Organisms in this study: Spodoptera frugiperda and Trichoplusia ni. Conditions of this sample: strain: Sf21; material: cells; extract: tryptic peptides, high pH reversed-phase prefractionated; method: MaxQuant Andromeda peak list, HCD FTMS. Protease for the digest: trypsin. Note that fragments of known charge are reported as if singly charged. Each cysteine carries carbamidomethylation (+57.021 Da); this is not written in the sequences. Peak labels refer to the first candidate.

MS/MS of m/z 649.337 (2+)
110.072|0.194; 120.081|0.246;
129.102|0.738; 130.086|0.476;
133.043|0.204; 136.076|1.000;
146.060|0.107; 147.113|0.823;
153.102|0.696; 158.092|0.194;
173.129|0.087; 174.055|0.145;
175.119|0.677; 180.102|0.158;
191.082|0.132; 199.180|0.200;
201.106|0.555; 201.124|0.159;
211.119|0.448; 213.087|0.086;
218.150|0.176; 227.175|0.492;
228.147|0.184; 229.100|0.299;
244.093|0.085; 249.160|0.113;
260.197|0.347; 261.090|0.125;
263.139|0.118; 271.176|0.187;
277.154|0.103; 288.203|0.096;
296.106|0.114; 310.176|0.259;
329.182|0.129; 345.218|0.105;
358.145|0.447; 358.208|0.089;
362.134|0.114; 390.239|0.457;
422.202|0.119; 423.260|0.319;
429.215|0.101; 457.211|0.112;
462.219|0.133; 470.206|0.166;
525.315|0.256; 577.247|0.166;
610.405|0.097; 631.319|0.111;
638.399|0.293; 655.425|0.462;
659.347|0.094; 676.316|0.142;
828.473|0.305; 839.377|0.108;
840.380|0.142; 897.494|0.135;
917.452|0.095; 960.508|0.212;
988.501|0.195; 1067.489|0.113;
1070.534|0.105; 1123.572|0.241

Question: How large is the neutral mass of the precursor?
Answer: A neutral mass of 1296.659 Da follows from (m/z − 1.00728) × 2.

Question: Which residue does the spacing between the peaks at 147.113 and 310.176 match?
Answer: Peak-to-peak difference 163.063; matches tyrosine (Y), residue mass 163.063.

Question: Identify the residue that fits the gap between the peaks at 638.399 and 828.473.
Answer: That is a gap of 190.074, so it matches tryptophan (W) with oxidation to kynurenine (residue mass 190.074).

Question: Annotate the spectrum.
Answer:
* 147.113 = y1+
* 310.176 = y2+
* 470.206 = y3+
* 1070.534 = y8+
* 228.147 = b2+
* 525.315 = b5+
* 638.399 = b6+
* 828.473 = b7+
* 988.501 = b8+
* 129.102 = y1-H2O+
* 130.086 = y1-NH3+
* 211.119 = b2-NH3+
* 610.405 = a6+
* 960.508 = a8+
* 133.043 = C(cam) immonium
* 136.076 = Y immonium

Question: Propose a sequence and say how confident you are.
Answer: ARPTVLW[+3.9949]CYK
How sure: 0.90

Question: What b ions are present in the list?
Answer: b2, b5, b6, b7 and b8.

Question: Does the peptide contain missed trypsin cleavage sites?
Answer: The peptide contains none.

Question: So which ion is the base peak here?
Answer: m/z 136.076 is Y immonium: the immonium ion of tyrosine.

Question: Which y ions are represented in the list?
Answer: y1, y2, y3 and y8.